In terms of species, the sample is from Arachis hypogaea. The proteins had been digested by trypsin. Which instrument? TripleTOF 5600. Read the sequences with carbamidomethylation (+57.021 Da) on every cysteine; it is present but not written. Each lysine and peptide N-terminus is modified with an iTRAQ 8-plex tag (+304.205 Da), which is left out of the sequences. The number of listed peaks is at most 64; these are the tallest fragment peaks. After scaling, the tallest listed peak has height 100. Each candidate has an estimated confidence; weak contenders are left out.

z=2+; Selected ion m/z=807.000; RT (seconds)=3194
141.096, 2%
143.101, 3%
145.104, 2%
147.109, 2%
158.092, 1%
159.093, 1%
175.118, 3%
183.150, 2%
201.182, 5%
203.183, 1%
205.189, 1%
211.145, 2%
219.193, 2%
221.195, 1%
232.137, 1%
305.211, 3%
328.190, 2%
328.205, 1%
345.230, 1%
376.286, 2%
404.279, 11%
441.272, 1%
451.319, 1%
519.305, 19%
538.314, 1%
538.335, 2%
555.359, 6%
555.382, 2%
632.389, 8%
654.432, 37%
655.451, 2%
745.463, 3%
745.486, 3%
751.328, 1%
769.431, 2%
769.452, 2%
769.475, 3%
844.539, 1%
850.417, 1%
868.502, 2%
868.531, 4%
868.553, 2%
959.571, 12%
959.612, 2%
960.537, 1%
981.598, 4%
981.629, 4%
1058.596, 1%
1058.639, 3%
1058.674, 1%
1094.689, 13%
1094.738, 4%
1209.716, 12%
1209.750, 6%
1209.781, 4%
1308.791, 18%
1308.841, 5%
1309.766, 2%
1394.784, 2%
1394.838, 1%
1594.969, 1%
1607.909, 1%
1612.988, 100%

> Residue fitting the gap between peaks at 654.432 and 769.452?
The gap comes to 115.020. The residue that fits is aspartate (D), residue mass 115.027.

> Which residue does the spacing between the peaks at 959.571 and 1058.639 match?
The gap is 99.068, which matches valine (V), residue mass 99.068.

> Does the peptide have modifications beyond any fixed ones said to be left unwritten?
No modifications to list.

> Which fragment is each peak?
175.118 (y1), 232.137 (y2), 345.230 (y3), 555.359 (y5), 654.432 (y6), 769.452 (y7), 868.531 (y8), 981.598 (y9), 1094.689 (y10), 1209.716 (y11), 404.279 (b1), 519.305 (b2), 632.389 (b3), 844.539 (b5), 959.571 (b6), 1058.639 (b7), 158.092 (y1-NH3), 538.335 (y5-NH3), 376.286 (a1), 1612.988 (precursor), 183.150 (int. PI-CO), 211.145 (int. PI), 441.272 (int. DLIV), 305.211 (cleaved tag)

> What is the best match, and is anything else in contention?
VDLIVDVPILGR
Match probability: 99%

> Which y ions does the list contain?
y1, y2, y3, y5, y6, y7, y8, y9, y10 and y11.

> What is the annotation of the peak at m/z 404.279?
m/z 404.279 represents b1, namely the first residue (V), charge 1+.

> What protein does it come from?
Water stress and hypersensitive response domain-containing protein (Ahy_A07g031510, A0A445C427), residues 154 to 165; the same sequence is also encoded elsewhere (other genes: 1).